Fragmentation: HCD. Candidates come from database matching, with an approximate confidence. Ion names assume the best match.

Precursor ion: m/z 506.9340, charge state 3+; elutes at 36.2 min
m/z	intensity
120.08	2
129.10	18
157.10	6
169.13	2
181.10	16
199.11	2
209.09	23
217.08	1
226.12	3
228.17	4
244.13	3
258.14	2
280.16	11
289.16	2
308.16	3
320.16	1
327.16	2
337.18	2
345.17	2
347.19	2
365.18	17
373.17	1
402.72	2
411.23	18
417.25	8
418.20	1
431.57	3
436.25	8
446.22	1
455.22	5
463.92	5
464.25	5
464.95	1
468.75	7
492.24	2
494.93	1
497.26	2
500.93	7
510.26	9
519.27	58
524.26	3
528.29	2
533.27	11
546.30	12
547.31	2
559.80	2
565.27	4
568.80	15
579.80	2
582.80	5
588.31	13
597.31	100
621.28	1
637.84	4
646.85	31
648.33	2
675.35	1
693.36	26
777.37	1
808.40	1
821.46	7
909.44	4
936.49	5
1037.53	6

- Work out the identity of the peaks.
  417.25 y3 +NRK, 546.30 y4 +E, 693.36 y5 +F, 347.19 y5 2+, 821.46 y6 +K, 411.23 y6 2+, 936.49 y7 +D, 468.75 y7 2+, 1037.53 y8 +T, 519.27 y8 2+, 568.80 y9 2+ +V, 597.31 y10 2+ +G, 646.85 y11 2+ +V, 431.57 y11 3+, 463.92 y12 3+ +P, 129.10 y1-H2O, 528.29 y4-H2O, 675.35 y5-H2O, 402.72 y6-NH3 2+, 510.26 y8-H2O 2+, 559.80 y9-H2O 2+, 588.31 y10-H2O 2+, 637.84 y11-H2O 2+, 209.09 b2-H2O, 308.16 b3-H2O, 365.18 b4-H2O, 464.25 b5-H2O, 199.11 a2, 500.93 parent-H2O 3+, 157.10 internal-VG, 217.08 internal-TD, 244.13 internal-DK, 258.14 internal-GVT, 327.16 internal-TDK-H2O, 345.17 internal-TDK, 373.17 internal-GVTD, 492.24 internal-TDKF, 120.08 immonium F

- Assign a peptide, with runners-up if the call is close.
  EPVGVTDKFENRK
Assignment confidence: 0.99
Lower-ranked matches: none close